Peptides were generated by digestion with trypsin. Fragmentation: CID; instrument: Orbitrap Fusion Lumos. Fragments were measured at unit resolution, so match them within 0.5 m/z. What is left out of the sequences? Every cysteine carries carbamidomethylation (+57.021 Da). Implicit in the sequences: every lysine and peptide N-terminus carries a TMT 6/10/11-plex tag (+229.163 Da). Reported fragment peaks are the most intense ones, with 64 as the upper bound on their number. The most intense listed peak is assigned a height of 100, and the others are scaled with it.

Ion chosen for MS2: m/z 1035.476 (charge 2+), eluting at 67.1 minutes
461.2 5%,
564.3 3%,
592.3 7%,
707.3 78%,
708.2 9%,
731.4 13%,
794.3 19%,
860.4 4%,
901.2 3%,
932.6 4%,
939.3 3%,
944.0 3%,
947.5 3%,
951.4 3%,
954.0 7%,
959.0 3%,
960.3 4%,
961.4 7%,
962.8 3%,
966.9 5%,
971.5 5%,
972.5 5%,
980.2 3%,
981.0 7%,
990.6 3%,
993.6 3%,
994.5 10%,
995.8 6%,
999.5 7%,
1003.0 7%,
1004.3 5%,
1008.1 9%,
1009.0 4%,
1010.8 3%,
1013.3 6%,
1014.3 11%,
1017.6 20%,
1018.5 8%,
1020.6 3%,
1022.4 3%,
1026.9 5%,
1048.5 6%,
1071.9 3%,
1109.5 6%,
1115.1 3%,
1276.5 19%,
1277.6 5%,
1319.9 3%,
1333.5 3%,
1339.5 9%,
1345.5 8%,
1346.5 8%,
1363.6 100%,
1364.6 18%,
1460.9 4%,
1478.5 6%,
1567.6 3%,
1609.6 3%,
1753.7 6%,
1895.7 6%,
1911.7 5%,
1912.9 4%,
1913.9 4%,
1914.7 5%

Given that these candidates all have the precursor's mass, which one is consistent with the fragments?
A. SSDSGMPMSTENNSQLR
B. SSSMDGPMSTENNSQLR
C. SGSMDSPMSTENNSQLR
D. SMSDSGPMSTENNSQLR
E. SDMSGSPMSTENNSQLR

Answer: C
Matching b and y ions: 12 for A, 13 for B, 18 for C, 13 for D and 14 for E.

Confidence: high
Annotation:
y6 731.4
y7 +E 860.4
y8 +T 961.4
y9 +S 1048.5
y11 +PM 1276.5
y12 +S 1363.6
y14 +MD 1609.6
y16 +GS 1753.7
b3 +SGS 461.2
b4 +M 592.3
b5 +D 707.3
b6 +S 794.3
b8 +PM 1022.4
b9 +S 1109.5
b11 +TE 1339.5
b13 +NN 1567.6
b16 +SQL 1895.7
y12-H2O 1345.5
b8-H2O 1004.3
a4 564.3
a8 994.5
b5 isotope 708.2
y11 isotope 1277.6
y12-H2O isotope 1346.5
y12 isotope 1364.6